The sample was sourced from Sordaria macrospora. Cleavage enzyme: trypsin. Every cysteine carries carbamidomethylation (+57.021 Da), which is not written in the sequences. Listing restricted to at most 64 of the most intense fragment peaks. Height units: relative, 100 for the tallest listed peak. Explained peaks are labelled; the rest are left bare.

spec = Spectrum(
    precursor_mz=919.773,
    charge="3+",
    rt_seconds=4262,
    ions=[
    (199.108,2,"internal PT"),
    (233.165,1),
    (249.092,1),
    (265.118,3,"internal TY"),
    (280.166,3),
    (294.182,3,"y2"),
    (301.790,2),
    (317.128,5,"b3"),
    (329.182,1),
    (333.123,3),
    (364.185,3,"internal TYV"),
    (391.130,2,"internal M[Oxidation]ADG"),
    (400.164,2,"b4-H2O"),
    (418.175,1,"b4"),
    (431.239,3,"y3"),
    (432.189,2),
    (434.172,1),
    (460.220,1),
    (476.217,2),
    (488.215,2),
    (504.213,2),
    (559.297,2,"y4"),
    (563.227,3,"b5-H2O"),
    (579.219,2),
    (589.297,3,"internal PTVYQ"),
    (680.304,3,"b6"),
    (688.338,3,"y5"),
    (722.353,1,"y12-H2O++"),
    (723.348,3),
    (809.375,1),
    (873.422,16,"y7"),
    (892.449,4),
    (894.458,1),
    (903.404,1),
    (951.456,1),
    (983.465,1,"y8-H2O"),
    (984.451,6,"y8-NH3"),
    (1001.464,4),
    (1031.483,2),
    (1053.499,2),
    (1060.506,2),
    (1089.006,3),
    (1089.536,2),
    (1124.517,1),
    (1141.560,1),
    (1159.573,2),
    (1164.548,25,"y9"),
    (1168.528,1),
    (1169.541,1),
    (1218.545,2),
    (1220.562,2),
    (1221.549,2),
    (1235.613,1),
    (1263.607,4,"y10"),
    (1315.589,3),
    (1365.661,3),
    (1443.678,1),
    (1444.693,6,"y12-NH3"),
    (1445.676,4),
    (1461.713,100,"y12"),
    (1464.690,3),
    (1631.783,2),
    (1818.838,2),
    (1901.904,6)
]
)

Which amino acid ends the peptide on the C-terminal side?
That is lysine (K).

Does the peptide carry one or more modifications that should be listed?
Yes, specifically oxidation on M8.

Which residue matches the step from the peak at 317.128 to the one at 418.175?
The gap equals 101.047 and corresponds to threonine (T), which has a residue mass of 101.048.

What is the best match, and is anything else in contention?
{"NAMTYVIM[Oxidation]ADGIPTVYQGQEQHFK": 0.99}